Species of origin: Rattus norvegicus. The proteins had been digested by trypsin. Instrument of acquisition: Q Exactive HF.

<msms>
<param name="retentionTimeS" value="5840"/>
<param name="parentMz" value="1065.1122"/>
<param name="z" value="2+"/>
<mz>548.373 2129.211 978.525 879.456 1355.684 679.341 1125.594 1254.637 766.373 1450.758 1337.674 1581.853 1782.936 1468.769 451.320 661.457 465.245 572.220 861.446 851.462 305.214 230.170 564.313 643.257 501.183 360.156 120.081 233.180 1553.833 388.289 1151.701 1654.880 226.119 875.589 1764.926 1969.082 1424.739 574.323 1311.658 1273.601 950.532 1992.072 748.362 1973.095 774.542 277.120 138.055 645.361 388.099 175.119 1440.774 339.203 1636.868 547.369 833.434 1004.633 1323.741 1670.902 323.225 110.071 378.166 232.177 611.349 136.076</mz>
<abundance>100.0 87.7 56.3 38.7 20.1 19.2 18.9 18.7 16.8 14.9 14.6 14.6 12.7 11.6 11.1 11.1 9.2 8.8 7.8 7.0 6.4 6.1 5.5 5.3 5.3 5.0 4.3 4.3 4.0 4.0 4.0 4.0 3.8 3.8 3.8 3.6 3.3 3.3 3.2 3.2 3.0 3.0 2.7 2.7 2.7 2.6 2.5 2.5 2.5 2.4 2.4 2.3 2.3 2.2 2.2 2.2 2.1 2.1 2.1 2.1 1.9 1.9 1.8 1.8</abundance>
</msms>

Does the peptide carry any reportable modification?
Yes. Mods: a TMTpro tag on the N-terminus, carbamidomethylation on C1 and a TMTpro tag on K13.

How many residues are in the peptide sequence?
Residues: 13.

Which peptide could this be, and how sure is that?
[TMTpro]-C[Carbamidomethyl]VDSLVFETLIPK[TMTpro]
How sure: 0.99
Not ruled out: none

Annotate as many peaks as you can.
F immonium (120.081) | internal FE (277.120) | tag ion (305.214) | internal FET-H2O (360.156) | internal FET (378.166) | y1 (451.320) | b1 (465.245) | y2 (548.373) | b2 (564.313) | y3 (661.457) | b3 (679.341) | b4-H2O (748.362) | b4 (766.373) | y4 (774.542) | a5 (851.462) | b5-H2O (861.446) | y5 (875.589) | b5 (879.456) | a6 (950.532) | b6 (978.525) | y6 (1004.633) | b7 (1125.594) | y7 (1151.701) | b8 (1254.637) | b9-H2O (1337.674) | b9 (1355.684) | a10 (1440.774) | b10-H2O (1450.758) | b10 (1468.769) | b11 (1581.853) | prec (2129.211)